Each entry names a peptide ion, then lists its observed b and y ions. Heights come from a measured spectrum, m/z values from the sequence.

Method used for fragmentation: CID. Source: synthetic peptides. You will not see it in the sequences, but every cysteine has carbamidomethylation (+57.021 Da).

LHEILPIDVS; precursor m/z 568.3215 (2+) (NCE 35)
-----
466.266 : 19 "b8 2+"
493.277 : 4 "b4"
511.779 : 1 "y9 2+"
515.800 : 100 "b9 2+"
530.282 : 18 "y5"
606.361 : 20 "b5"
643.366 : 2 "y6"
816.498 : 6 "b7"
931.525 : 22 "b8"
1030.593 : 1 "b9"
-----

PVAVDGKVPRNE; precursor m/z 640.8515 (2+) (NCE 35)
-----
197.128 : 8 "b2"
268.166 : 19 "b3"
334.192 : 1 "b7 2+"
367.234 : 10 "b4"
371.714 : 1 "y6 2+"
383.727 : 6 "b8 2+"
400.225 : 4 "y7 2+"
418.204 : 3 "y3"
457.738 : 5 "y8 2+"
482.261 : 26 "b5"
507.272 : 11 "y9 2+"
510.303 : 7 "b10 2+"
515.257 : 100 "y4"
539.282 : 3 "b6"
542.791 : 83 "y10 2+"
567.325 : 30 "b11 2+"
592.325 : 19 "y11 2+"
614.326 : 45 "y5"
667.377 : 20 "b7"
742.421 : 8 "y6"
766.446 : 46 "b8"
799.442 : 72 "y7"
863.499 : 2 "b9"
914.469 : 57 "y8"
1013.537 : 21 "y9"
1019.600 : 2 "b10"
1084.575 : 23 "y10"
1133.643 : 2 "b11"
1183.643 : 1 "y11"
-----

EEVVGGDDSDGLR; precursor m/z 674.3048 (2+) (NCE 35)
-----
259.092 : 6 "b2"
345.224 : 4 "y3"
358.161 : 11 "b3"
457.229 : 7 "b4"
460.251 : 2 "y4"
495.728 : 25 "y10 2+"
514.251 : 3 "b5"
545.262 : 11 "y11 2+"
547.283 : 5 "y5"
571.272 : 1 "b6"
662.310 : 7 "y6"
777.337 : 8 "y7"
801.326 : 1 "b8"
834.359 : 23 "y8"
891.380 : 100 "y9"
990.449 : 34 "y10"
1003.385 : 2 "b10"
1089.517 : 6 "y11"
1173.491 : 2 "b12"
-----

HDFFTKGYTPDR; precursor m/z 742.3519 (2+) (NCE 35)
-----
253.093 : 27 "b2"
387.199 : 14 "y3"
388.690 : 3 "b6 2+"
400.162 : 14 "b3"
418.717 : 1 "y7 2+"
469.241 : 3 "y8 2+"
488.246 : 18 "y4"
542.775 : 3 "y9 2+"
547.230 : 18 "b4"
616.309 : 39 "y10 2+"
648.278 : 14 "b5"
651.310 : 14 "y5"
655.296 : 3 "b11 2+"
673.822 : 31 "y11 2+"
708.331 : 100 "y6"
776.373 : 25 "b6"
833.394 : 3 "b7"
836.426 : 32 "y7"
937.474 : 51 "y8"
996.457 : 14 "b8"
1084.542 : 45 "y9"
1097.505 : 13 "b9"
1231.611 : 80 "y10"
1309.585 : 28 "b11"
1346.638 : 14 "y11"
-----

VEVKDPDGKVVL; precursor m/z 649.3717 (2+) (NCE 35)
-----
229.118 : 23 "b2"
231.170 : 4 "y2"
328.187 : 9 "b3"
330.239 : 3 "y3"
420.709 : 3 "b8 2+"
456.282 : 5 "b4"
458.334 : 1 "y4"
484.756 : 11 "b9 2+"
485.782 : 6 "y9 2+"
515.355 : 15 "y5"
534.290 : 40 "b10 2+"
535.316 : 54 "y10 2+"
571.309 : 39 "b5"
583.824 : 100 "b11 2+"
599.838 : 3 "y11 2+"
630.382 : 1 "y6"
727.435 : 39 "y7"
783.388 : 17 "b7"
840.410 : 8 "b8"
842.462 : 19 "y8"
968.505 : 16 "b9"
970.557 : 8 "y9"
1067.573 : 9 "b10"
1069.625 : 6 "y10"
1166.642 : 2 "b11"
-----

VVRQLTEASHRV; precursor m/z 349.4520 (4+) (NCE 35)
-----
199.144 : 4 "b2"
206.127 : 1 "y3 2+"
242.156 : 2 "b4 2+"
249.643 : 1 "y4 2+"
285.161 : 16 "y5 2+"
298.698 : 3 "b5 2+"
400.206 : 100 "y7 2+"
411.246 : 2 "y3"
426.574 : 30 "b11 3+"
432.577 : 79 "y11 3+"
456.749 : 3 "y8 2+"
483.304 : 2 "b4"
498.278 : 4 "y4"
569.315 : 2 "y5"
-----

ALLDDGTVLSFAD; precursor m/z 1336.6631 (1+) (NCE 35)
-----
413.239 : 3 "b4"
439.182 : 6 "y4"
552.266 : 10 "y5"
585.288 : 5 "b6"
651.335 : 8 "y6"
686.336 : 10 "b7"
785.404 : 52 "b8"
809.404 : 19 "y8"
898.488 : 53 "b9"
924.431 : 9 "y9"
985.520 : 40 "b10"
1039.458 : 10 "y10"
1132.589 : 51 "b11"
1152.542 : 19 "y11"
1203.626 : 100 "b12"
-----

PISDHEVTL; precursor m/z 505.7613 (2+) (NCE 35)
-----
211.144 : 10 "b2"
233.150 : 34 "y2"
332.218 : 2 "y3"
340.156 : 13 "b6 2+"
389.690 : 25 "b7 2+"
413.203 : 3 "b4"
440.214 : 100 "b8 2+"
461.261 : 3 "y4"
550.262 : 7 "b5"
598.320 : 3 "y5"
679.305 : 14 "b6"
713.346 : 2 "y6"
778.373 : 84 "b7"
800.378 : 36 "y7"
879.421 : 20 "b8"
913.463 : 4 "y8"
-----